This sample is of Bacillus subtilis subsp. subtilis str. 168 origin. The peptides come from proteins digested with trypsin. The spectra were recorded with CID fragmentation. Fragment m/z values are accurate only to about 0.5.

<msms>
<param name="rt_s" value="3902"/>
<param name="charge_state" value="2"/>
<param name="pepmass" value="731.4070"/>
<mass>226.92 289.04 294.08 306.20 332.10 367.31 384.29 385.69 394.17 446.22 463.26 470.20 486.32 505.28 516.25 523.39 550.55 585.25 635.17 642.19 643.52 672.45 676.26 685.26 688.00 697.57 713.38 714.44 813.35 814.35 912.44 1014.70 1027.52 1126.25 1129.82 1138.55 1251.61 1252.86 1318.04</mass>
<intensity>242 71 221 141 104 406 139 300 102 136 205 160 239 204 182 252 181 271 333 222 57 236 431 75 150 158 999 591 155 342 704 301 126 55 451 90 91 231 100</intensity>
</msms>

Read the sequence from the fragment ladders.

The precursor at m/z 731.4070, charge 2+, has a neutral mass of 1460.799 Da.

Here is the y series, read from the C-terminus and starting from water plus a proton (19.018):
y? 505.28: +486.26 = residues left unassigned
y? 676.26: +170.98 = possibly G + N
y? 813.35: +137.09 = H
y? 912.44: +99.09 = V
y? 1138.55: +226.11 = possibly E + P, or L/I + L/I
y? 1251.61: +113.06 = L/I
Final y -> MH+: 210.20 = possibly L/I + P

We read the b series from the N-terminus, starting from a proton (1.007):
b? 550.55: +549.54 = residues left unassigned
b? 1014.70: +464.15 = residues left unassigned
b? 1129.82: +115.12 = D
Taking water and the last b ion from MH+ leaves 313.98 = possibly K/Q + W

Between the cleavages of b 1014.70 and y 505.28, by the precursor mass: 57.17 = G

The steps fix (210.20 Da)L(226.11 Da)VH(170.98 Da)GD(313.98 Da), where a mass stands for residues that they leave open. Read L as L or I.

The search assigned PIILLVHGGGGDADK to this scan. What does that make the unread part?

PI accounts for the 210.20 gap (calc. 210.137).
LL accounts for the 226.11 gap (calc. 226.168).
GGG accounts for the 170.98 gap (calc. 171.064).
ADK accounts for the 313.98 gap (calc. 314.159).
The peptide's calculated mass is 1460.799 Da.

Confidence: 99%
Annotation:
b3-H2O	306.20
y5	505.28
b5	550.55
y8	676.26
y9	813.35
y10	912.44
b11	1014.70
b12	1129.82
y12	1138.55
y13	1251.61